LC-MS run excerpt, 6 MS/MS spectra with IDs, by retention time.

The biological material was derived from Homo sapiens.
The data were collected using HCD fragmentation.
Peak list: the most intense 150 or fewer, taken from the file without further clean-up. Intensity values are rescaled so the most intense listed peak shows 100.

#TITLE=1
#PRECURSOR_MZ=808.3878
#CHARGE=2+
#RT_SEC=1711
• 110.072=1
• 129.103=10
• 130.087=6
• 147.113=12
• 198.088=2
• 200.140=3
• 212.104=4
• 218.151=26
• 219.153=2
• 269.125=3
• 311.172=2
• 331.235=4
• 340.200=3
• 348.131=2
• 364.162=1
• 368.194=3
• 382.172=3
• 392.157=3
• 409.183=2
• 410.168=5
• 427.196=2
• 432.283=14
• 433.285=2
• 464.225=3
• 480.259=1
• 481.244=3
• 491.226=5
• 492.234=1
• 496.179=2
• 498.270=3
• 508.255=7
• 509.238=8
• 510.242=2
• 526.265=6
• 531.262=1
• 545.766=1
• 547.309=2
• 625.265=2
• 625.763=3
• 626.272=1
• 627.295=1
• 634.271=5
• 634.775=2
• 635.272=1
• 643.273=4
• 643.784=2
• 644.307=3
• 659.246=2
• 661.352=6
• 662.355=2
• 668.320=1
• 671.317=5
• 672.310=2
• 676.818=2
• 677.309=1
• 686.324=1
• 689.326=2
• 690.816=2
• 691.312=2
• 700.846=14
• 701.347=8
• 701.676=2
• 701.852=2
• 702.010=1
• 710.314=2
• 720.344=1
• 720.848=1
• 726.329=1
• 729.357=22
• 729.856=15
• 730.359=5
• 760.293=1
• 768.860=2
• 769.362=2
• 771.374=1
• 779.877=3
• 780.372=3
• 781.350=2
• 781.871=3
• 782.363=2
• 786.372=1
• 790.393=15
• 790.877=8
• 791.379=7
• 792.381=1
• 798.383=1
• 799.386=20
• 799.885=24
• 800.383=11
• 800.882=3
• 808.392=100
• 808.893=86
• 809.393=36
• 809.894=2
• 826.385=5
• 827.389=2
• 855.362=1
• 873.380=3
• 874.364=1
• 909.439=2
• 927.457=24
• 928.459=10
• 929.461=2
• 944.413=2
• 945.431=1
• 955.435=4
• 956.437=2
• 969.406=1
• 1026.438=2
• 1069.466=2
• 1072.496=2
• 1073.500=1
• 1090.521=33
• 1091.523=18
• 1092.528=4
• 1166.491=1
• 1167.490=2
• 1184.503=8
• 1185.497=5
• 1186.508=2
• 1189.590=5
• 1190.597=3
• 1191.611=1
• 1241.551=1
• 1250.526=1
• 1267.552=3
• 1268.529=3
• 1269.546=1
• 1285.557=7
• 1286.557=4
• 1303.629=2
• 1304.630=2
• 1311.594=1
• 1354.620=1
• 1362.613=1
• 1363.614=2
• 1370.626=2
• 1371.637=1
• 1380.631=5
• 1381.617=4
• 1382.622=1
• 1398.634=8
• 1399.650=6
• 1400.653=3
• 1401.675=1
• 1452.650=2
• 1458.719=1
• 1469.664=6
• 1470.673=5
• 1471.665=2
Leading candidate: GTGPNVYHENDTIAK [99%]
Chemical formula: C69H106N20O25
Precursor mass error: -1.7 ppm
Bond coverage: 14 of 14
Source protein: Vacuolar protein sorting-associated protein 26B (VPS26B, Q4G0F5)
Position in protein: 216-230
Observed mass: 1614.761 Da
Peak labels: 808.392 = precursor²⁺, 808.893 = precursor²⁺ 13C, 809.393 = precursor²⁺ 13C2, 1090.521 = y9, 218.151 = y2, 799.885 = precursor-NH3²⁺, 927.457 = y8, 729.357 = y13²⁺, 799.386 = precursor-H2O²⁺, 1091.523 = y9 13C, 729.856 = y13²⁺ 13C, 790.393 = y7, 700.846 = y12²⁺, 432.283 = y4, 147.113 = y1, 800.383 = precursor-NH3²⁺ 13C, 129.103 = y1-H2O, 928.459 = y8 13C, 1398.634 = b13, 701.347 = y12²⁺ 13C, 1184.503 = b11, 509.238 = b6-NH3, 508.255 = b6-H2O, 1285.557 = b12, 1469.664 = b14, 526.265 = b6, 661.352 = y6, 130.087 = y1-NH3, 1399.650 = b13 13C, 410.168 = b5-NH3, 1189.590 = y10, 634.271 = b12-H2O²⁺, 730.359 = y13²⁺ 13C2, 671.317 = b7-H2O, 826.385 = b8, 1380.631 = b13-H2O, 1185.497 = b11 13C, 1470.673 = b14 13C, 1092.528 = y9 13C2, 1286.557 = b12 13C, 212.104 = int(PN), 1381.617 = b13-NH3, 643.273 = b12²⁺, 955.435 = b9, 331.235 = y3, 800.882 = precursor-NH3²⁺ 13C2, 498.270 = a6, 1267.552 = b12-H2O, 200.140 = y2-H2O, 1400.653 = b13 13C2, 780.372 = y14²⁺ 13C, 368.194 = int(GPNV), 269.125 = int(GPN), 1268.529 = b12-NH3, 464.225 = y8²⁺, 1190.597 = y10 13C, 779.877 = y14²⁺, 433.285 = y4 13C, 219.153 = y2 13C, 701.852 = y12²⁺ 13C2, 634.775 = b12-H2O²⁺ 13C, 672.310 = b7-NH3, 1167.490 = b11-NH3, 496.179 = int(HEND), 662.355 = y6 13C, 827.389 = b8 13C, 1471.665 = b14 13C2, 1452.650 = b14-NH3, 547.309 = y5, 311.172 = int(PNV), 689.326 = b7, 1304.630 = y11 13C, 956.437 = b9 13C, 1303.629 = y11, 809.894 = precursor²⁺ 13C3, 909.439 = y8-H2O, 1186.508 = b11 13C2, 690.816 = b13-H2O²⁺, 510.242 = b6-NH3 13C, 409.183 = b5-H2O, 198.088 = b3-H2O, 691.312 = b13-H2O²⁺ 13C, 427.196 = b5, 1072.496 = y9-H2O, 1069.466 = b10, 929.461 = y8 13C2, 771.374 = y14-NH3²⁺, 635.272 = b12-H2O²⁺ 13C2, 1382.622 = b13-NH3 13C, 1166.491 = b11-H2O, 720.848 = y13-NH3²⁺, 1073.500 = y9-H2O 13C, 726.329 = b14-H2O²⁺, 545.766 = y9²⁺, 720.344 = y13-H2O²⁺, 110.072 = Imm-H

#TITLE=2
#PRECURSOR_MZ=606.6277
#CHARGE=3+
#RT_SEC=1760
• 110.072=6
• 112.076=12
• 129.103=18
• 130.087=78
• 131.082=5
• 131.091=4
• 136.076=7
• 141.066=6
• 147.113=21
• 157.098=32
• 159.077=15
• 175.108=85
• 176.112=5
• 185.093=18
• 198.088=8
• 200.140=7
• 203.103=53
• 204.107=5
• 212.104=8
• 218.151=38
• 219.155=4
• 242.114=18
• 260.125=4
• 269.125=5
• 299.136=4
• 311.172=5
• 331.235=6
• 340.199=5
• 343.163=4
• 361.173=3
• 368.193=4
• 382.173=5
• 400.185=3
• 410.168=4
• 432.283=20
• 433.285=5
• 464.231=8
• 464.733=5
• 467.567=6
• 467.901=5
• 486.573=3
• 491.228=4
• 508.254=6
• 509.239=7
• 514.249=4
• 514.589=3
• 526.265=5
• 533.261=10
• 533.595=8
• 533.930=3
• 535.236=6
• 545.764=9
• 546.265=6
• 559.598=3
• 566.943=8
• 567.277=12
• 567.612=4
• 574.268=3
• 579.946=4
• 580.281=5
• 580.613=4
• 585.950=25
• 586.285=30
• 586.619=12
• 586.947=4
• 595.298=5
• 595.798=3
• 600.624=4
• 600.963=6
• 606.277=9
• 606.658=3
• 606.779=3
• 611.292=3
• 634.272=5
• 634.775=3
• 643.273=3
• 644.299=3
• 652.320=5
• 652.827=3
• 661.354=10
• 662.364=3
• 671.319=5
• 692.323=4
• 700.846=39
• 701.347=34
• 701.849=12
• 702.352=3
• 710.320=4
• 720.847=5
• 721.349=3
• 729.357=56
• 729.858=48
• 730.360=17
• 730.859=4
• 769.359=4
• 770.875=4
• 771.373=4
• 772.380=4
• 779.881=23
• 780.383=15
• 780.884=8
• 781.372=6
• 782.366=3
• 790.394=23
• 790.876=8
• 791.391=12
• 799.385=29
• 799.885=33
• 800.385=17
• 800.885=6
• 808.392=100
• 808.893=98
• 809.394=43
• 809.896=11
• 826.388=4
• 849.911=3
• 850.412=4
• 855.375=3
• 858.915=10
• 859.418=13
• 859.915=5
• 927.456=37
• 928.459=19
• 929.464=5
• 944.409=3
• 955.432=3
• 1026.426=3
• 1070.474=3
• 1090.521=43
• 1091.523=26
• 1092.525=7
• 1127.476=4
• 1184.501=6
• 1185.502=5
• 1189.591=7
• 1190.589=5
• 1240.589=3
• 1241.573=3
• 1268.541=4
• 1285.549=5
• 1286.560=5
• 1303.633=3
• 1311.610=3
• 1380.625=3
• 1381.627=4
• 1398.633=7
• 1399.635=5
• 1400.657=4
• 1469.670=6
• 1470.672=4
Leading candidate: TTGTGPNVYHENDTIAK [99%]
Chemical formula: C77H120N22O29
Precursor mass error: +1.2 ppm
Bond coverage: 15 of 16
Source protein: Vacuolar protein sorting-associated protein 26B (VPS26B, Q4G0F5)
Position in protein: 214-230
Observed mass: 1816.861 Da
Peak labels: 808.392 = y15²⁺, 808.893 = y15²⁺ 13C, 175.108 = a2, 130.087 = y1-NH3, 729.357 = y13²⁺, 203.103 = b2, 729.858 = y13²⁺ 13C, 809.394 = y15²⁺ 13C2, 1090.521 = y9, 700.846 = y12²⁺, 218.151 = y2, 927.456 = y8, 701.347 = y12²⁺ 13C, 799.885 = y15-NH3²⁺, 799.385 = y15-H2O²⁺, 1091.523 = y9 13C, 790.394 = y7, 779.881 = y14²⁺, 147.113 = y1, 432.283 = y4, 928.459 = y8 13C, 129.103 = y1-H2O, 242.114 = b3-H2O, 185.093 = b2-H2O, 730.360 = y13²⁺ 13C2, 800.385 = y15-NH3²⁺ 13C, 159.077 = int(TG), 780.383 = y14²⁺ 13C, 859.418 = y16²⁺ 13C, 791.391 = y7 13C, 701.849 = y12²⁺ 13C2, 809.896 = y15²⁺ 13C3, 661.354 = y6, 858.915 = y16²⁺, 545.764 = y9²⁺, 464.231 = y8²⁺, 780.884 = y14²⁺ 13C2, 212.104 = int(PN), 136.076 = Imm-Y, 1092.525 = y9 13C2, 1189.591 = y10, 200.140 = y2-H2O, 331.235 = y3, 600.963 = precursor-H2O³⁺ 13C, 110.072 = Imm-H, 546.265 = y9²⁺ 13C, 141.066 = int(TG-H2O), 800.885 = y15-NH3²⁺ 13C2, 311.172 = int(PNV), 176.112 = a2 13C, 269.125 = int(GPN), 720.847 = y13-NH3²⁺, 595.298 = y10²⁺, 1190.589 = y10 13C, 433.285 = y4 13C, 204.107 = b2 13C, 652.320 = y11²⁺, 464.733 = y8²⁺ 13C, 929.464 = y8 13C2, 131.082 = int(TG-CO), 859.915 = y16²⁺ 13C2, 770.875 = y14-H2O²⁺, 771.373 = y14-H2O²⁺ 13C, 368.193 = int(GPNV), 131.091 = y1-NH3 13C, 850.412 = y16-H2O²⁺ 13C, 219.155 = y2 13C, 343.163 = b4-H2O, 600.624 = precursor-H2O³⁺, 730.859 = y13²⁺ 13C3, 260.125 = b3, 652.827 = y11²⁺ 13C, 595.798 = y10²⁺ 13C, 361.173 = b4, 400.185 = b5-H2O, 1303.633 = y11, 849.911 = y16-H2O²⁺, 702.352 = y12²⁺ 13C3, 721.349 = y13-NH3²⁺ 13C, 611.292 = int(PNVYH)

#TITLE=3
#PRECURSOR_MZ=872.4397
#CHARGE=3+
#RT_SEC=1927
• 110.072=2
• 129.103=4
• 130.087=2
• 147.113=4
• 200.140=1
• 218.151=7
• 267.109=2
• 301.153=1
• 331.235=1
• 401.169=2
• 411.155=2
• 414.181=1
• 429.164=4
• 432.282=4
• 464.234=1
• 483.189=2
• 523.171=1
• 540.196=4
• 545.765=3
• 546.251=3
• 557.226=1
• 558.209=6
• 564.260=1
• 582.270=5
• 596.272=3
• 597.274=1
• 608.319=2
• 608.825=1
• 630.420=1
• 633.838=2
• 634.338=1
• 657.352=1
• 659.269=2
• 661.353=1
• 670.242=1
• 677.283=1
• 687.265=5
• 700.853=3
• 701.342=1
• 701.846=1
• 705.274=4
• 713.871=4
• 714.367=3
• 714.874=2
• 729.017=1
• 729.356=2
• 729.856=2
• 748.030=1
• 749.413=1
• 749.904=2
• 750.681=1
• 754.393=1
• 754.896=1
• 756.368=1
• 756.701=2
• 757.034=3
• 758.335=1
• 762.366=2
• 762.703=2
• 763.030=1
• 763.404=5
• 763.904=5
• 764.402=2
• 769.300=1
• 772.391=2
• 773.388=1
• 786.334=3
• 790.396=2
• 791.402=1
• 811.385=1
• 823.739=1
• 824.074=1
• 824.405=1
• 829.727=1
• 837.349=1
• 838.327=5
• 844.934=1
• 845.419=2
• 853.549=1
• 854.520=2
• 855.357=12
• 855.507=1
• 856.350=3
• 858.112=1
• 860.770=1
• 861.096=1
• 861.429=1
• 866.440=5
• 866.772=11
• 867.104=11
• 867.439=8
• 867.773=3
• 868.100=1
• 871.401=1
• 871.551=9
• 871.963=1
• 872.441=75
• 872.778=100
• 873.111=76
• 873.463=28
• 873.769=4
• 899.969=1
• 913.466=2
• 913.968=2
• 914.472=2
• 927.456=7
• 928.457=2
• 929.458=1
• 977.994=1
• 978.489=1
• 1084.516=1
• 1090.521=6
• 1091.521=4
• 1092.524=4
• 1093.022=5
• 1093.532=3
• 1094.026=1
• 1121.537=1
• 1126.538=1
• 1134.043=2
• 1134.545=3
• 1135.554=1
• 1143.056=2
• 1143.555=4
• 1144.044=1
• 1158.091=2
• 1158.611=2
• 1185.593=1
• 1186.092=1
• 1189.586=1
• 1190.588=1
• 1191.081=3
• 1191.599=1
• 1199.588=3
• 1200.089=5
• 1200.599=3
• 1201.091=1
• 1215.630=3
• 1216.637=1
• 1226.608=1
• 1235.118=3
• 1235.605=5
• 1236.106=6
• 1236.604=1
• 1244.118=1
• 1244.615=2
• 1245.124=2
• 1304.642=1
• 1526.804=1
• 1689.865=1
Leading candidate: [+43.0058]-DIIKRETTGTGPNVYHENDTIAK [99%]
Chemical formula: C111H179N33O40
Precursor mass error: -0.5 ppm
Bond coverage: 11 of 22
Source protein: Vacuolar protein sorting-associated protein 26B (VPS26B, Q4G0F5)
Position in protein: 208-230
Observed mass: 2614.297 Da
Peak labels: 872.778 = precursor³⁺ 13C, 873.111 = precursor³⁺ 13C2, 872.441 = precursor³⁺, 867.104 = precursor-NH3³⁺ 13C, 866.772 = precursor-NH3³⁺, 867.439 = precursor-NH3³⁺ 13C2, 218.151 = y2, 927.456 = y8, 1090.521 = y9, 1200.089 = b21²⁺ 13C, 763.404 = b14²⁺, 763.904 = b14²⁺ 13C, 1093.022 = b19²⁺ 13C, 866.440 = precursor-H2O³⁺, 713.871 = b13²⁺, 129.103 = y1-H2O, 1092.524 = b19²⁺, 432.282 = y4, 1143.555 = b20²⁺ 13C, 1091.521 = y9 13C, 147.113 = y1, 1200.599 = b21²⁺ 13C2, 714.367 = b13²⁺ 13C, 1134.545 = b20-NH3²⁺, 1199.588 = b21²⁺, 700.853 = y12²⁺, 1235.118 = b22²⁺, 1093.532 = b19²⁺ 13C2, 1191.081 = b21-NH3²⁺, 1215.630 = b11, 545.765 = y9²⁺, 867.773 = precursor-NH3³⁺ 13C3, 790.396 = y7, 729.856 = y13²⁺ 13C, 729.356 = y13²⁺, 110.072 = Imm-H, 1143.056 = b20²⁺, 913.968 = b16²⁺ 13C, 267.109 = int(HE), 1134.043 = b20-H2O²⁺, 608.319 = b11²⁺, 928.457 = y8 13C, 913.466 = b16²⁺, 130.087 = y1-NH3, 772.391 = y7-H2O, 714.874 = b13²⁺ 13C2, 914.472 = b16²⁺ 13C2, 764.402 = b14²⁺ 13C2, 1158.611 = b10, 1190.588 = b21-H2O²⁺, 331.235 = y3, 464.234 = y8²⁺, 791.402 = y7 13C, 977.994 = b17²⁺, 844.934 = b15²⁺, 754.393 = b14-H2O²⁺, 1189.586 = y10, 661.353 = y6, 1216.637 = b11 13C, 1201.091 = b21²⁺ 13C3, 978.489 = b17²⁺ 13C, 754.896 = b14-H2O²⁺ 13C, 200.140 = y2-H2O, 1094.026 = b19²⁺ 13C3, 608.825 = b11²⁺ 13C, 929.458 = y8 13C2, 773.388 = y7-H2O 13C

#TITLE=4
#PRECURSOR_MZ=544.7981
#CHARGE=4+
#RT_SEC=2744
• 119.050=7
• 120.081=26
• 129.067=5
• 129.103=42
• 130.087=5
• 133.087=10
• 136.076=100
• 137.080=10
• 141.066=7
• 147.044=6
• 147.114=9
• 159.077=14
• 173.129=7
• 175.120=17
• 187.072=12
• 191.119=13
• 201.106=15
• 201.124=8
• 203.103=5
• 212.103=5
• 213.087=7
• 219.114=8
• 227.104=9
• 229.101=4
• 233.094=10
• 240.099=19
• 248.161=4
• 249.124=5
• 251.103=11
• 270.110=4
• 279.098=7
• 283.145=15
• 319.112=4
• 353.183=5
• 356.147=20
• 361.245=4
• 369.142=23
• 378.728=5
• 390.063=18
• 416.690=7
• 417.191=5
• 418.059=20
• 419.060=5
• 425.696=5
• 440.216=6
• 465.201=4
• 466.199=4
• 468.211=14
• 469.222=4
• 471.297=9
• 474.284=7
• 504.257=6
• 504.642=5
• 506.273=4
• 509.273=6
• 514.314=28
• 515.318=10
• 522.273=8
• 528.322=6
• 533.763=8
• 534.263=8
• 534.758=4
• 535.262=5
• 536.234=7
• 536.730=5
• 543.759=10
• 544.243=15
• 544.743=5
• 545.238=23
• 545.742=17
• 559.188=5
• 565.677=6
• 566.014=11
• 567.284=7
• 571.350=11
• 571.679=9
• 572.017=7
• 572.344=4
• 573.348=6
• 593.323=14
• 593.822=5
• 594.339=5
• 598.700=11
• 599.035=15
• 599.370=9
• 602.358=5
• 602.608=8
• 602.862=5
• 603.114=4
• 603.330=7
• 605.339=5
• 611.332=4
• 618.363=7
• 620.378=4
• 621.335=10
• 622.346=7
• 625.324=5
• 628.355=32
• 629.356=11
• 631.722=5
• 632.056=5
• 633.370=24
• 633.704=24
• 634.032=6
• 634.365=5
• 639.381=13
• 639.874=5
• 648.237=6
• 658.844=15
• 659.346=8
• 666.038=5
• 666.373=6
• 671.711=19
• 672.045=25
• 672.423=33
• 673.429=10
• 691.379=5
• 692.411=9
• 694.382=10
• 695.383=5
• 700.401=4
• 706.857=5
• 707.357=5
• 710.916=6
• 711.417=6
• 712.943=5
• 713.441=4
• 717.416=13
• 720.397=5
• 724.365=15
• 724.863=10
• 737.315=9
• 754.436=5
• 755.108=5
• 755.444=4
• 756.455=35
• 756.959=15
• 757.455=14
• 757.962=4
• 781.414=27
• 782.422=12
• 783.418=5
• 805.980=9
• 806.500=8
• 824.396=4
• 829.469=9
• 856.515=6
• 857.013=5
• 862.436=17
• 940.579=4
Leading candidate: YDGETVSGKVSLALKNPNKR [99%]
Chemical formula: C94H158N28O31
Precursor mass error: -0.7 ppm
Bond coverage: 13 of 19
Source protein: Vacuolar protein sorting-associated protein 26B (VPS26B, Q4G0F5)
Position in protein: 41-60
Observed mass: 2175.163 Da
Peak labels: 136.076 = Imm-Y, 756.455 = y6, 628.355 = y5, 514.314 = y4, 672.045 = y19³⁺ 13C, 633.704 = y18³⁺ 13C, 633.370 = y18³⁺, 671.711 = y19³⁺, 175.120 = y1, 757.455 = y6 13C, 251.103 = a2, 571.350 = y16³⁺, 629.356 = y5 13C, 515.318 = y4 13C, 137.080 = Imm-Y 13C, 571.679 = y16³⁺ 13C, 805.980 = y15²⁺, 572.017 = y16³⁺ 13C2, 279.098 = b2, 856.515 = y16²⁺, 504.642 = y14³⁺, 625.324 = b18³⁺, 857.013 = y16²⁺ 13C, 378.728 = y6²⁺, 712.943 = y13²⁺, 940.579 = y8, 620.378 = y11²⁺, 713.441 = y13²⁺ 13C, 469.222 = b9²⁺, 611.332 = y5-NH3

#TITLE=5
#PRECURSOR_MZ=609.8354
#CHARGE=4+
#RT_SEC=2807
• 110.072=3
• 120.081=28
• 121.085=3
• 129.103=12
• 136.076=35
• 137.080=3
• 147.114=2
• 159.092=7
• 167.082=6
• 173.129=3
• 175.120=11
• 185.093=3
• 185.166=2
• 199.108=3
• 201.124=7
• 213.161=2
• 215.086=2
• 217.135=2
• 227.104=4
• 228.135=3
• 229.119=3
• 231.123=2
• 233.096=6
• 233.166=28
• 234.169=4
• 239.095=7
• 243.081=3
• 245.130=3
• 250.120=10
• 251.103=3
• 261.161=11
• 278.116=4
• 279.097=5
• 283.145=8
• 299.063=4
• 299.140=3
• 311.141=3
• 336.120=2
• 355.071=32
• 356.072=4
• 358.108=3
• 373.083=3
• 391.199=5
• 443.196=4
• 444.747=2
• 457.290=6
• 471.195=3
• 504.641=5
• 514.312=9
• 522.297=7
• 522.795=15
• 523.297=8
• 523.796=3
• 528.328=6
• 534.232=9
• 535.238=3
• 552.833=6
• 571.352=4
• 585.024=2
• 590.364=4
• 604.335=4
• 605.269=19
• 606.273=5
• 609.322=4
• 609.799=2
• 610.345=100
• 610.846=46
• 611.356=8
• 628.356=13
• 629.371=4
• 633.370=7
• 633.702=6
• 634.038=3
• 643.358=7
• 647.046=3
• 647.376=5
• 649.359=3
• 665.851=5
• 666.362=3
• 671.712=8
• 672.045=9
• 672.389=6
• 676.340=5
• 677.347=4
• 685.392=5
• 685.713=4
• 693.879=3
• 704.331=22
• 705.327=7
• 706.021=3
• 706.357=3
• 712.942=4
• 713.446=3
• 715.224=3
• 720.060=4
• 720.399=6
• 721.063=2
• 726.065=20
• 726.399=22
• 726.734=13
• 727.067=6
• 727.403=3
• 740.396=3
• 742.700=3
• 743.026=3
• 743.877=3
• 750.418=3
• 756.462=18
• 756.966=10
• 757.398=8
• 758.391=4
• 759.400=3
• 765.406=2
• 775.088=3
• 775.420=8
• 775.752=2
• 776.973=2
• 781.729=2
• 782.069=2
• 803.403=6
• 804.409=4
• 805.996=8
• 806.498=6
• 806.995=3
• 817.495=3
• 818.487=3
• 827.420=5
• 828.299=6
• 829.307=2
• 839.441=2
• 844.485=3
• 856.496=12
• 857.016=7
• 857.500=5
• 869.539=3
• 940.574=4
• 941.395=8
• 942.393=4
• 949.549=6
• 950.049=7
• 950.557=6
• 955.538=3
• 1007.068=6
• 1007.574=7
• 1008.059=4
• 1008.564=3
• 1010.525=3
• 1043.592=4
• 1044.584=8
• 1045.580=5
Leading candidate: LFYDGETVSGKVSLALKNPNKR [99%]
Chemical formula: C109H178N30O33
Precursor mass error: -2.0 ppm
Bond coverage: 13 of 21
Source protein: Vacuolar protein sorting-associated protein 26B (VPS26B, Q4G0F5)
Position in protein: 39-60
Observed mass: 2435.312 Da
Peak labels: 136.076 = Imm-Y, 233.166 = a2, 120.081 = Imm-F, 726.399 = y20³⁺ 13C, 726.065 = y20³⁺, 628.356 = y5, 726.734 = y20³⁺ 13C2, 261.161 = b2, 175.120 = y1, 514.312 = y4, 672.045 = y19³⁺ 13C, 671.712 = y19³⁺, 775.420 = y21³⁺ 13C, 805.996 = y15²⁺, 950.049 = y18²⁺ 13C, 1007.574 = y19²⁺ 13C, 633.370 = y18³⁺, 633.702 = y18³⁺ 13C, 949.549 = y18²⁺, 806.498 = y15²⁺ 13C, 1007.068 = y19²⁺, 727.067 = y20³⁺ 13C3, 950.557 = y18²⁺ 13C2, 504.641 = y14³⁺, 234.169 = a2 13C, 940.574 = y8, 571.352 = y16³⁺, 712.942 = y13²⁺, 634.038 = y18³⁺ 13C2, 713.446 = y13²⁺ 13C, 775.088 = y21³⁺, 137.080 = Imm-Y 13C, 121.085 = Imm-F 13C, 806.995 = y15²⁺ 13C2, 869.539 = y7, 775.752 = y21³⁺ 13C2, 336.120 = int(YDG)

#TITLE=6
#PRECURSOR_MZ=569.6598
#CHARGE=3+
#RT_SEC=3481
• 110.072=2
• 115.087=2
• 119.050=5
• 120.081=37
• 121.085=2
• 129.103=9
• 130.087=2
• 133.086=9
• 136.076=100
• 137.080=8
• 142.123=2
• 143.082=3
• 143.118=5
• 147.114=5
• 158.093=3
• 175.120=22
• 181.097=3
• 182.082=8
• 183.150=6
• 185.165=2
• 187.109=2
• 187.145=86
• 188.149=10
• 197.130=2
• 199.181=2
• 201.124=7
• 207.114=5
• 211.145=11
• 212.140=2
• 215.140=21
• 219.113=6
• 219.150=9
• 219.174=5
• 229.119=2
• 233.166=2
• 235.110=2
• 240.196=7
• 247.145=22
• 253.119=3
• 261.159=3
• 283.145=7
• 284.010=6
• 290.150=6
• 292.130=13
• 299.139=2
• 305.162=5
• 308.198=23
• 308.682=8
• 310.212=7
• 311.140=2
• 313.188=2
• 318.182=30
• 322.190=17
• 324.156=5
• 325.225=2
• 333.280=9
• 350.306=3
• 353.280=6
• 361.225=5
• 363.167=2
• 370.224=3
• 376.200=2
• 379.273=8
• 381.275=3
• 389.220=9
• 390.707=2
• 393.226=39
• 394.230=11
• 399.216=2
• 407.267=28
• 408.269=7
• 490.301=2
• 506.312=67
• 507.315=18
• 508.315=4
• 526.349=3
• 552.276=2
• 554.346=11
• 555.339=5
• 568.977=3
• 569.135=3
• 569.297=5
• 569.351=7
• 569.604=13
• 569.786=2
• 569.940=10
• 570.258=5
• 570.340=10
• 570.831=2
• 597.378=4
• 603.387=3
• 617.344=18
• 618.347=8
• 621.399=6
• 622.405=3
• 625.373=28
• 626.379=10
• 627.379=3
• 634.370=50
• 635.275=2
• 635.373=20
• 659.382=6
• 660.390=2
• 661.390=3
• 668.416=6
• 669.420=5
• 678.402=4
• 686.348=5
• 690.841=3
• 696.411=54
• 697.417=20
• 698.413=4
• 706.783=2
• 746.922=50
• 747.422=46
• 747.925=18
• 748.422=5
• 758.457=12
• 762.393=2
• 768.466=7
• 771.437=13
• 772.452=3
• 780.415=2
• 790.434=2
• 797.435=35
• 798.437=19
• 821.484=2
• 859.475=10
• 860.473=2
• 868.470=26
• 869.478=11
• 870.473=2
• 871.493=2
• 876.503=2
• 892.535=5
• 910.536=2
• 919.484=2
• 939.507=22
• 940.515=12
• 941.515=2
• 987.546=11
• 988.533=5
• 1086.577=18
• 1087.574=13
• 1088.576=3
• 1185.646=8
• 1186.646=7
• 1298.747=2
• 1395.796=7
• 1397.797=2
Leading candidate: TLPPLVFAAYQLAFR [99%]
Chemical formula: C84H127N19O19
Precursor mass error: +1.2 ppm
Bond coverage: 12 of 14
Source protein: Vacuolar protein sorting-associated protein 35 (VPS35, Q96QK1)
Position in protein: 528-542
Observed mass: 1705.958 Da
Peak labels: 136.076 = Imm-Y, 187.145 = a2, 506.312 = y4, 634.370 = y5, 746.922 = y13²⁺, 747.422 = y13²⁺ 13C, 393.226 = y3, 120.081 = Imm-F, 797.435 = y6, 318.182 = int(VFA), 625.373 = int(PPLVFA), 407.267 = int(PPLV), 868.470 = y7, 308.198 = int(LPP), 175.120 = y1, 247.145 = int(VF), 939.507 = y8, 215.140 = b2, 635.373 = y5 13C, 798.437 = y6 13C, 747.925 = y13²⁺ 13C2, 1086.577 = y9, 617.344 = y5-NH3, 507.315 = y4 13C, 322.190 = y2, 292.130 = int(YQ), 1087.574 = y9 13C, 940.515 = y8 13C, 869.478 = y7 13C, 394.230 = y3 13C, 211.145 = int(LP), 188.149 = a2 13C, 626.379 = int(PPLVFA) 13C, 219.150 = int(VF-CO), 389.220 = int(VFAA), 137.080 = Imm-Y 13C, 1185.646 = y10, 618.347 = y5-NH3 13C, 1186.646 = y10 13C, 1395.796 = y12, 408.269 = int(PPLV) 13C, 768.466 = b7, 310.212 = int(PLV), 621.399 = b6, 219.113 = int(FA), 290.150 = int(FAA), 183.150 = int(LP-CO), 207.114 = int(AY-CO), 305.162 = y2-NH3, 748.422 = y13²⁺ 13C3, 892.535 = b9-H2O, 508.315 = y4 13C2, 622.405 = b6 13C, 603.387 = b6-H2O, 158.093 = y1-NH3, 627.379 = int(PPLVFA) 13C2, 1088.576 = y9 13C2, 143.082 = int(AA), 115.087 = int(AA-CO), 197.130 = b2-H2O, 399.216 = y6²⁺, 390.707 = y6-NH3²⁺, 780.415 = y6-NH3, 313.188 = int(QLA), 363.167 = int(AYQ), 870.473 = y7 13C2, 376.200 = y3-NH3, 910.536 = b9, 941.515 = y8 13C2, 121.085 = Imm-F 13C, 235.110 = int(AY)